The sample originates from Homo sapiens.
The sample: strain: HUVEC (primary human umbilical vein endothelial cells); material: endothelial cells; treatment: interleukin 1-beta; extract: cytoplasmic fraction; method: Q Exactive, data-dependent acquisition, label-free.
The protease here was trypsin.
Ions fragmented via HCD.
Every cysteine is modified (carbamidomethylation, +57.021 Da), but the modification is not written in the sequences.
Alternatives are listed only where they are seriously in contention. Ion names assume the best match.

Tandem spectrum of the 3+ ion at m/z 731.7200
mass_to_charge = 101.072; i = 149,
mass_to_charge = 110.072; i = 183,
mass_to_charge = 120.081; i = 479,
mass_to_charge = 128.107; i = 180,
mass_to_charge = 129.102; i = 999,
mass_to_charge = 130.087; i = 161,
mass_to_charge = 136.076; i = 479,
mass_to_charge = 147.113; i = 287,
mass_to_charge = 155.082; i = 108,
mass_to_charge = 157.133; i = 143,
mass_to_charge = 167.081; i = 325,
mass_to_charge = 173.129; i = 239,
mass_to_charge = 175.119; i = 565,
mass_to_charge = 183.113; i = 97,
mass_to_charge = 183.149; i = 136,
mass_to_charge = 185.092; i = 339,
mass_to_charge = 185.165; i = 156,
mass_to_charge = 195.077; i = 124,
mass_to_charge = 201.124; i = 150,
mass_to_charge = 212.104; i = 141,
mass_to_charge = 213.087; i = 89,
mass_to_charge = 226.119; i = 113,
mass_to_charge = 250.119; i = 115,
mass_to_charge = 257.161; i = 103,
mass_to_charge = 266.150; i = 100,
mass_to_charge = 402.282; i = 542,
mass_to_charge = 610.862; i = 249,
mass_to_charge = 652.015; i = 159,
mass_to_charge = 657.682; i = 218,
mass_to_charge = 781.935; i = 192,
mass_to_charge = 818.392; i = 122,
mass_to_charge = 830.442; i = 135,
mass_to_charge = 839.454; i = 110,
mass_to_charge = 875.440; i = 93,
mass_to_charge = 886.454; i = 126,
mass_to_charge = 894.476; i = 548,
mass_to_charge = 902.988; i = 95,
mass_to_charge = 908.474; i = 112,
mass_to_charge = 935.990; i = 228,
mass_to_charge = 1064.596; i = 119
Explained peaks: {"175.119": "y1 +R", "402.282": "y3 +KV", "610.862": "y10++", "781.935": "y13++ +LND", "902.988": "y15++ +QN", "257.161": "y2-NH3", "830.442": "y14-NH3++", "894.476": "y15-NH3++", "129.102": "a1", "101.072": "imm. Q", "136.076": "imm. Y"}
Possible identities:
1. (+43.01)-LTMQNLNDRLASYLDKVR 0.60
2. (+43.01)-ITMQNLNDRLASYLDKVR 0.30
Leucine and isoleucine cannot be told apart here.
Precursor neutral mass: 2192.138 Da